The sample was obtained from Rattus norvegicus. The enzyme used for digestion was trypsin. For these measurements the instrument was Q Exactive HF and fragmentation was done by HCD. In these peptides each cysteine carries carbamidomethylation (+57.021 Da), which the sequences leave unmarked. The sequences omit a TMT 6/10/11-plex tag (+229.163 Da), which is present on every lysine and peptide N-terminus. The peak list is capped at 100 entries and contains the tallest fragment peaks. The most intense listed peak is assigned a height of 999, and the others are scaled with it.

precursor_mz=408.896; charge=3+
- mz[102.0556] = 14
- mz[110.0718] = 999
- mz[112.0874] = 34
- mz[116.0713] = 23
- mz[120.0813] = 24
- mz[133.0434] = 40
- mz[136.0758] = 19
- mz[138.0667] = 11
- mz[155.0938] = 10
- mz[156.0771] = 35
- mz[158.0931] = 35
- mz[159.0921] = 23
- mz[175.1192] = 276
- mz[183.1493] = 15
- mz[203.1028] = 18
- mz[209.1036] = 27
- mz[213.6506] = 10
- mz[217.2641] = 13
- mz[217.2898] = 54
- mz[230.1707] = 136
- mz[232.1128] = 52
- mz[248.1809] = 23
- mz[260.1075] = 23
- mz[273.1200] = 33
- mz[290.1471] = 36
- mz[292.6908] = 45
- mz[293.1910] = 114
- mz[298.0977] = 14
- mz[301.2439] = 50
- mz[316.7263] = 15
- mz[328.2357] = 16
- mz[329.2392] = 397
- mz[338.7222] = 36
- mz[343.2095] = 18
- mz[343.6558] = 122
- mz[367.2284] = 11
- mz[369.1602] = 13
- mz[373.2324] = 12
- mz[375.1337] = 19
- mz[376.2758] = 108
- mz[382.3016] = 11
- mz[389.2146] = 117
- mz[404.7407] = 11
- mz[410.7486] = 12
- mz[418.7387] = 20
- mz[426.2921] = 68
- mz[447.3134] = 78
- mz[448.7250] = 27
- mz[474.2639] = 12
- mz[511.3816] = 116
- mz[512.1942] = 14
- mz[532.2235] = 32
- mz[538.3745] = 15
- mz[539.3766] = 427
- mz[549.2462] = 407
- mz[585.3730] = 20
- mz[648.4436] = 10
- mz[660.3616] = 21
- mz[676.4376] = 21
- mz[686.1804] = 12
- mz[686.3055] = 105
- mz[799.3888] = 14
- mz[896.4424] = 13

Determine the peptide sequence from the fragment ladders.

Given a precursor m/z of 408.896 and a charge of 3+, the neutral mass equals 1223.666 Da.

Series: y; read from: C-terminus; start: water plus a proton (19.018):
y1 175.1192: +156.1014 = R
y2 290.1471: +115.0279 = D
y3 389.2146: +99.0675 = V
y4 549.2462: +160.0316 = C(+57.02)
y5 686.3055: +137.0593 = H
y6 799.3888: +113.0833 = L/I
y7 896.4424: +97.0536 = P
From the final y ion to the full peptide (MH+): 328.23 = V with the terminal +229.16

Series: b; read from: N-terminus; start: a proton (1.007):
b1 329.2392: +328.2319 = V with the terminal +229.16
b2 426.2921: +97.0529 = P
b3 539.3766: +113.0845 = L/I
b4 676.4376: +137.0610 = H

VPLHCVDR, calculated mass 1223.665 Da, is the peptide that was matched. The ladders do not distinguish L from I.

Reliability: 99%
Annotated peaks: 110.0718 is H immonium | 112.0874 is R-NH3 immonium | 133.0434 is C(cam) immonium | 158.0931 is y1-NH3+ | 175.1192 is y1+ | 230.1707 is cleaved tag | 232.1128 is int. CV-CO | 260.1075 is int. CV | 273.1200 is y2-NH3+ | 290.1471 is y2+ | 298.0977 is int. HC | 301.2439 is a1+ | 329.2392 is b1+ | 338.7222 is b4++ | 343.6558 is y5++ | 375.1337 is int. CVD | 389.2146 is y3+ | 418.7387 is b5++ | 426.2921 is b2+ | 448.7250 is y7++ | 511.3816 is a3+ | 512.1942 is int. HCVD | 532.2235 is y4-NH3+ | 539.3766 is b3+ | 549.2462 is y4+ | 648.4436 is a4+ | 676.4376 is b4+ | 686.3055 is y5+ | 799.3888 is y6+ | 896.4424 is y7+